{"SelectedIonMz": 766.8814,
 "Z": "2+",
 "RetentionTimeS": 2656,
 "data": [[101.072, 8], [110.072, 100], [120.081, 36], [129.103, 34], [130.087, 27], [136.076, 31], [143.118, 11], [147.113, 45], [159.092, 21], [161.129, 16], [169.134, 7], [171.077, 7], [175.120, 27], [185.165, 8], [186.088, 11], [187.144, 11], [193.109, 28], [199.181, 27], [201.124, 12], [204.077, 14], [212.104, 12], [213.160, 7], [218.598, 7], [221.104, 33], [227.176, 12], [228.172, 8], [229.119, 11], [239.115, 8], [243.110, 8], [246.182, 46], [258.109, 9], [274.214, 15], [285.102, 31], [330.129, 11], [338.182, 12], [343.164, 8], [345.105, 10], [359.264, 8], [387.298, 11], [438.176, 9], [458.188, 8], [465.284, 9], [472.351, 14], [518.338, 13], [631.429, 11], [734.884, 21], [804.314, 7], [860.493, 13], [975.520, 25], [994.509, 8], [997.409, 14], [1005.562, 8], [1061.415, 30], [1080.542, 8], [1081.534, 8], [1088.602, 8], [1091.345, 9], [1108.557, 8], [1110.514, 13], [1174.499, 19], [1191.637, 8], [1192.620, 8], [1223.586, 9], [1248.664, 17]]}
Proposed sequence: HM(+15.99)GWFEAADLIVK - high, 99%
PTMs: oxidation on M2
Elemental formula: C71H105N17O19S
Mass error: -0.7 ppm
Explained intensity: 59%
Bond coverage: 9 of 12
Peak assignments: 110.072 = imm. H | 246.182 = y2 | 147.113 = y1 | 120.081 = imm. F | 129.103 = y1-H2O | 221.104 = b2-CH4SO | 285.102 = b2 | 1061.415 = b9 | 199.181 = internal LI-CO | 130.087 = y1-NH3 | 734.884 = precursor-CH4SO++ | 159.092 = imm. W | 1174.499 = b10 | 1248.664 = y11 | 472.351 = y4 | 201.124 = internal DL-CO | 227.176 = internal LI | 229.119 = internal DL | 438.176 = b7++ | 258.109 = internal AAD | 1223.586 = b11-CH4SO | 1005.562 = y9 | 359.264 = y3 | 185.165 = internal IV-CO | 1191.637 = y10 | 228.172 = y2-H2O | 804.314 = b6 | 213.160 = internal IV

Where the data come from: Enzymatic digestion was performed using trypsin. Run on Q Exactive.